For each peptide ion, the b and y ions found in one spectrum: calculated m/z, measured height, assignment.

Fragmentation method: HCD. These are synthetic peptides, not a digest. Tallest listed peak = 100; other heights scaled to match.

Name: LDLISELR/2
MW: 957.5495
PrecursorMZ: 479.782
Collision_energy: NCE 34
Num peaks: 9
175.119 29 y1
229.118 49 b2
288.203 44 y2
342.202 11 b3
417.246 6 y3
504.278 100 y4
617.362 73 y5
730.446 68 y6
845.473 55 y7

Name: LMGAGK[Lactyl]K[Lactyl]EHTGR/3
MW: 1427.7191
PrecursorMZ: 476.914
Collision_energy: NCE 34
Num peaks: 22
175.119 14 y1
232.140 29 y2
235.627 1 y4²⁺
245.132 13 b2
300.148 1 y5²⁺
302.153 7 b3
333.188 46 y3
400.206 12 y6²⁺
470.247 66 y4
500.265 21 y7²⁺
528.775 66 y8²⁺
564.294 23 y9²⁺
592.805 74 y10²⁺
599.290 73 y5
599.300 73 b10²⁺
627.811 1 b11²⁺
658.325 17 y11²⁺
799.406 100 y6
999.522 11 y7
1056.543 32 y8
1127.580 4 y9
1184.602 7 y10

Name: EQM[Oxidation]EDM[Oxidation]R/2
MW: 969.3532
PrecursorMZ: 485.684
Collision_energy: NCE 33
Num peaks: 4
175.119 100 y1
258.108 25 b2
322.154 11 y2
796.249 21 b6

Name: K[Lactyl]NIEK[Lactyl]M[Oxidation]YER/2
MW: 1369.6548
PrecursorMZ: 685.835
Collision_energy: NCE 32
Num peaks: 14
175.119 58 y1
304.162 9 y2
315.166 100 b2
428.250 39 b3
467.225 25 y3
557.293 8 b4
614.260 23 y4
814.376 31 y5
904.444 2 b6
943.419 51 y6
1056.503 34 y7
1067.508 2 b7
1170.546 32 y8
1196.550 1 b8